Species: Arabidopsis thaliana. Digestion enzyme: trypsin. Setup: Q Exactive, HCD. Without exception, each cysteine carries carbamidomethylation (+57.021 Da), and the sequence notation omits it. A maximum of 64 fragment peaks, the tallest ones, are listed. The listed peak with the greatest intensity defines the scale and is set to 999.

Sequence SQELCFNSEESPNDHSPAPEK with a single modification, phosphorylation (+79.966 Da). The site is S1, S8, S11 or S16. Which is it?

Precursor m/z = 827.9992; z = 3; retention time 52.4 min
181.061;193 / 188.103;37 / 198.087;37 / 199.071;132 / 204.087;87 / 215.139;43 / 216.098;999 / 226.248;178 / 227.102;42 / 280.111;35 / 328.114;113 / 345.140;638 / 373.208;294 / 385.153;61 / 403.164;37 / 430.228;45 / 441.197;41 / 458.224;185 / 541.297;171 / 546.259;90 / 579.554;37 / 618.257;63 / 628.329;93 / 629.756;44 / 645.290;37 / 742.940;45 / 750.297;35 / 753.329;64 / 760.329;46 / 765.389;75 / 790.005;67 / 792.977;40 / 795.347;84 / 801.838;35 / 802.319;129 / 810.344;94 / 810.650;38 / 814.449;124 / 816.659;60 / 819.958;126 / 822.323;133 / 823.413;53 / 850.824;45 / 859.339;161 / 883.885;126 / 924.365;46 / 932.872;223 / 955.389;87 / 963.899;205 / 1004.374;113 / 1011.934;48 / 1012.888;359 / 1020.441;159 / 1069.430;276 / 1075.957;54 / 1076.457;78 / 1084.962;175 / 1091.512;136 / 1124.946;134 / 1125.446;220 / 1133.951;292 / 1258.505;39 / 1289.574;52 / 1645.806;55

On the basis of y11(2+) at 629.756 and y11 at 1258.505, the site that fits is S11, not S8. Putting the modification on S11 matches y10(2+) at 546.259, y6 at 628.329 and y10 at 1091.512; putting it on S16 does not. The signal assigned to b2 at 216.098, b3 at 345.140 and y17(2+) at 1012.888 is compatible with S11 and not with S1. The site is S11: SQELCFNSEES(ph)PNDHSPAPEK.

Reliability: 0.99
Peaks accounted for:
ion	m/z
a2	188.10
b2-H2O	198.09
b2-NH3	199.07
b2	216.10
PE internal	227.10
b3-NH3	328.11
b3	345.14
y3	373.21
ELC-H2O internal	385.15
ELC internal	403.16
a4	430.23
b4-NH3	441.20
b4	458.22
y5	541.30
y10(2+)	546.26
b5	618.26
y6	628.33
y11(2+)	629.76
y12-H3PO4(2+)	645.29
y14-H3PO4(2+)	753.33
y7	765.39
parent-H3PO4(3+)	795.35
y14(2+)	802.32
y15-H3PO4(2+)	810.34
parent-NH3(3+)	822.32
y15-NH3(2+)	850.82
y15(2+)	859.34
y16-H3PO4(2+)	883.89
y16-NH3(2+)	924.37
y16(2+)	932.87
y17-H3PO4(2+)	963.90
y17-NH3(2+)	1004.37
y17(2+)	1012.89
y18-H3PO4(2+)	1020.44
y18(2+)	1069.43
y19-H3PO4(2+)	1084.96
y10	1091.51
y19-H2O(2+)	1124.95
y19-NH3(2+)	1125.45
y19(2+)	1133.95
y11	1258.51
y12-H3PO4	1289.57